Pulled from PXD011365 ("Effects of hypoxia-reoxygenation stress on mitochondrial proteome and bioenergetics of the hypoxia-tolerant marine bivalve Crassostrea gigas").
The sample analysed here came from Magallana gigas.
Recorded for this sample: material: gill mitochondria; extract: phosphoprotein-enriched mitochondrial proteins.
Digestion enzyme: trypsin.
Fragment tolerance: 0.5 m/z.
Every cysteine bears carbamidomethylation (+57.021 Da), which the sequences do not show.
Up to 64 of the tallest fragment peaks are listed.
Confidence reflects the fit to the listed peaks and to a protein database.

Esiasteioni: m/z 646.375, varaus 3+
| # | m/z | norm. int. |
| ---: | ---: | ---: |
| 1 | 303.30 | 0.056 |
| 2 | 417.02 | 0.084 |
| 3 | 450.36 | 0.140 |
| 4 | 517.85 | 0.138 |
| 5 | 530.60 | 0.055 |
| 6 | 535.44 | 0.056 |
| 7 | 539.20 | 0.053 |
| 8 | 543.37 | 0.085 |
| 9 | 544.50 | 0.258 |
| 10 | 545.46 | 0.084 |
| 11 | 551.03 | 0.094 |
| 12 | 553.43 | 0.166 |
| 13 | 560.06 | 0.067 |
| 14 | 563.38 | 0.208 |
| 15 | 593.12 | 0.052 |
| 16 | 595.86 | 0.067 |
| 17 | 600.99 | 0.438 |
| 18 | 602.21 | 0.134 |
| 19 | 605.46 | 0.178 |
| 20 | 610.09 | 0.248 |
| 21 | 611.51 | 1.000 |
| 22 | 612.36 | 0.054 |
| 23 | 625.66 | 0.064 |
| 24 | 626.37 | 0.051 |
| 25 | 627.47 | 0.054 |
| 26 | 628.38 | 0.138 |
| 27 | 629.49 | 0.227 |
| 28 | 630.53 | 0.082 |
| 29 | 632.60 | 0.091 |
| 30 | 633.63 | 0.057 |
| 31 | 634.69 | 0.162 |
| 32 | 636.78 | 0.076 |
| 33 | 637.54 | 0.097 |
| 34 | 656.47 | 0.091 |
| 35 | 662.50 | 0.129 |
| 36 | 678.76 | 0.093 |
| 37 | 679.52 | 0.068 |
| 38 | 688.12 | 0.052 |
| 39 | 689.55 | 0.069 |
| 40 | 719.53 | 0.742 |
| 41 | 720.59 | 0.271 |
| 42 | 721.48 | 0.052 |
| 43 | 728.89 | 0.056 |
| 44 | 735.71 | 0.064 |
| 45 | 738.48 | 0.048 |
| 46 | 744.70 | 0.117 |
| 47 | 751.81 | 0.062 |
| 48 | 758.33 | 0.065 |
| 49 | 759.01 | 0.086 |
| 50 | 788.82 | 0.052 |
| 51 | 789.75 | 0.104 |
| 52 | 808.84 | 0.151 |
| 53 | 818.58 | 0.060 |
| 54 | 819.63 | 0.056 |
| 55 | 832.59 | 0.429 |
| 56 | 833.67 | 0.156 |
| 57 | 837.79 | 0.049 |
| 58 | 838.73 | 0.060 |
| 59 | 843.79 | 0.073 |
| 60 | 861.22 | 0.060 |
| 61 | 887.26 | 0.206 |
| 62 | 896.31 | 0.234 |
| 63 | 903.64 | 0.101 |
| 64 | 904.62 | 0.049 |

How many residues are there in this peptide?
The peptide is 18 residues long.

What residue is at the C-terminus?
It is lysine (K).

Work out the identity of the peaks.
303.30 (y3), 417.02 (y8^2), 450.36 (y4), 517.85 (b9^2), 543.37 (b5), 544.50 (b10-18^2), 551.03 (y11-18^2), 553.43 (b10^2), 560.06 (y11^2), 563.38 (y5), 600.99 (b11-18^2), 610.09 (b11^2), 629.49 (b12-18^2), 632.60 (y12-18^2), 656.47 (b6), 662.50 (y6), 688.12 (b13^2), 719.53 (y7), 720.59 (y7 isotope), 744.70 (b14^2), 832.59 (y8), 833.67 (y8 isotope), 887.26 (b17-18^2), 896.31 (b17^2), 903.64 (y9), 904.62 (y9 isotope)

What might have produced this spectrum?
#1 DKVTVLYNTALGVIFGVK - 0.99

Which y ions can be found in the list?
y3, y4, y5, y6, y7, y8, y9 and y11.

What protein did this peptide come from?
Sulfide:quinone oxidoreductase, mitochondrial (CGI_10002617, K1QTY5), residues 216 to 233 (shared; other genes: 2).

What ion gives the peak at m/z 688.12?
m/z 688.12 = b13^2; the first 13 residues (DKVTVLYNTALGV), charge 2+.

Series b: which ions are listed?
b5, b6, b9, b10, b11, b13, b14 and b17.